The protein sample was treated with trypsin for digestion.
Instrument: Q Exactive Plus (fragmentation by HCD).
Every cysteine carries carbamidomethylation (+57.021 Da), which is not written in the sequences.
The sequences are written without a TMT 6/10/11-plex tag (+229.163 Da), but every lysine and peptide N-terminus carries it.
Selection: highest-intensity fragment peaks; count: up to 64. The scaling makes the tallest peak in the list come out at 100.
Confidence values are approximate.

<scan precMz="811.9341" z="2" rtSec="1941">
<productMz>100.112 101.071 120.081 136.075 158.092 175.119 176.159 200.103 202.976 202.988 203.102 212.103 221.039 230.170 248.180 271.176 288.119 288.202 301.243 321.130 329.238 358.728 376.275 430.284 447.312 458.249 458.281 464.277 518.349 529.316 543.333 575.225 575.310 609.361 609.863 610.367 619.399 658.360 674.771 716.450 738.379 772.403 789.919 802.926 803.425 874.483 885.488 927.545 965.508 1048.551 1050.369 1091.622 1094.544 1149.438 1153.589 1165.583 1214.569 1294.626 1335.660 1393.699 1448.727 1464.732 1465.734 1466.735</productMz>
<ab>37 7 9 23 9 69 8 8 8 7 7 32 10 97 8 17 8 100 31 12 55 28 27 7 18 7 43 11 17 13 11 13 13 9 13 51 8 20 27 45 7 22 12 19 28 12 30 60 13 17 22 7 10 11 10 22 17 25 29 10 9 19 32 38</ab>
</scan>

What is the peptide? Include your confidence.
1) VEAENLYTGEIR (firm)

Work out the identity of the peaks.
y1 (175.119), y2 (288.202), y5 (575.310), y6 (738.379), y8 (965.508), y9 (1094.544), y10 (1165.583), y11 (1294.626), b1 (329.238), b2 (458.281), b3 (529.316), b4 (658.360), b5 (772.403), b6 (885.488), b7 (1048.551), b10 (1335.660), y1-17 (158.092), y2-17 (271.176), a1 (301.243), a2 (430.284), p-18^2 (802.926), p-17^2 (803.425), int. TGE (288.119), immonium Y (136.075), cleaved tag (230.170)

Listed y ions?
y1, y2, y5, y6, y8, y9, y10 and y11.

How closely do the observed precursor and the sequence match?
+1.4 ppm, based on a calculated m/z of 811.9330.